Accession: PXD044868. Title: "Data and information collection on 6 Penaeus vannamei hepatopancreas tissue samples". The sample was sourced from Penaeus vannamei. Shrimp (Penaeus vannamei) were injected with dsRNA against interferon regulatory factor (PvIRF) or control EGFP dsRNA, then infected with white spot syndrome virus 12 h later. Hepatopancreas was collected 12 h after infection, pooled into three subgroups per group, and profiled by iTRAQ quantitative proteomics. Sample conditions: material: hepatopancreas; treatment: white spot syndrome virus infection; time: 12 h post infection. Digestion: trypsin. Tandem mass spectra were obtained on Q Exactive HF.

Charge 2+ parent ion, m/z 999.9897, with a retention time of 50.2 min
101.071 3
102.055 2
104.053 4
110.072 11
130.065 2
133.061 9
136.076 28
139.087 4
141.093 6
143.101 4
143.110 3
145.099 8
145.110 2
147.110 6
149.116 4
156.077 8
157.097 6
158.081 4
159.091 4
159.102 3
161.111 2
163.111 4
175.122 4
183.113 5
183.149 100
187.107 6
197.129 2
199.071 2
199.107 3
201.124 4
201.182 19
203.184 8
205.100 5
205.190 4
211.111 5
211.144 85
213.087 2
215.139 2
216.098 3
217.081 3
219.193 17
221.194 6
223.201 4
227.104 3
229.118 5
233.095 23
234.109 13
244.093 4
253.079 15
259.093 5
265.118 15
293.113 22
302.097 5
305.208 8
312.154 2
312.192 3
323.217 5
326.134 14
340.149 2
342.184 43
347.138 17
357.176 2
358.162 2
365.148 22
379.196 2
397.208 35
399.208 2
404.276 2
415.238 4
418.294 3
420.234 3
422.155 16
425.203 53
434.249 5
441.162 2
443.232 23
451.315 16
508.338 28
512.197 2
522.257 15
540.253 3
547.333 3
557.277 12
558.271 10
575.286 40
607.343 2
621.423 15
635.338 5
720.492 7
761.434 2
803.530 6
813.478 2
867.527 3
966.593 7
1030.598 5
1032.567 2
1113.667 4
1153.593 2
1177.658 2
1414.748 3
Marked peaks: 451.32: y1 +K(itraq8) | 508.34: y2 +G | 621.42: y3 +I | 720.49: y4 +V | 867.53: y5 +M(ox) | 1030.60: y6 +Y | 1177.66: y7 +F | 293.11: b2 +YE | 422.16: b3 +E | 803.53: y5-CH4SO | 966.59: y6-CH4SO | 1113.67: y7-CH4SO | 1414.75: y10-CH4SO | 265.12: a2 | 102.06: imm E | 104.05: imm M | 136.08: imm Y
Candidate peptides:
- YEEVDDAFYM(ox)VIGK(itraq8), good
Modified residues: oxidation on M10 and an iTRAQ 8-plex tag on K14
Monoisotopic mass: 1997.9599 Da
Mass error: +2.5 ppm
Bond coverage: 9 of 13
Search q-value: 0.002
Precursor neutral mass: 1997.965 Da
Stretches of unproven order: Y1-E2, V4-A7